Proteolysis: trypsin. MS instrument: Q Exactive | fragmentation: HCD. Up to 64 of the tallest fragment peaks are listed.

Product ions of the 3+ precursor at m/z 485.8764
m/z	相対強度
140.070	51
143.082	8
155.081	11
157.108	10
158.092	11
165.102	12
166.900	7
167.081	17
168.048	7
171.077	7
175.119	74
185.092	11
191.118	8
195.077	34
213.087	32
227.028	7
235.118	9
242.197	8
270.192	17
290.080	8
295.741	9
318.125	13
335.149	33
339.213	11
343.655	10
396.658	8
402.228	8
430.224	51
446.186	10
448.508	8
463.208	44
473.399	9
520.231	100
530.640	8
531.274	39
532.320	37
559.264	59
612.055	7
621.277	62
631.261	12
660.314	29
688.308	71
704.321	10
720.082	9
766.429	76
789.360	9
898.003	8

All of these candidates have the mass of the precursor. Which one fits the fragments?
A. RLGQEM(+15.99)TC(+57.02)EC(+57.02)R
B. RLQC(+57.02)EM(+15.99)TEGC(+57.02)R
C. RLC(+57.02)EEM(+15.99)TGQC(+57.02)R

Answer: C
Matching b and y ions: 3 for A, 3 for B and 9 for C.

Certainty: 99%
Annotation: {"y1-H2O": 157.108, "y1-NH3": 158.092, "y1": 175.119, "a2": 242.197, "b2": 270.192, "int C(+57.02)E": 290.080, "y2-NH3": 318.125, "y2": 335.149, "a3": 402.228, "b3": 430.224, "y3-NH3": 446.186, "y3": 463.208, "y4": 520.231, "a4": 531.274, "b4": 559.264, "y5": 621.277, "a5": 660.314, "b5": 688.308}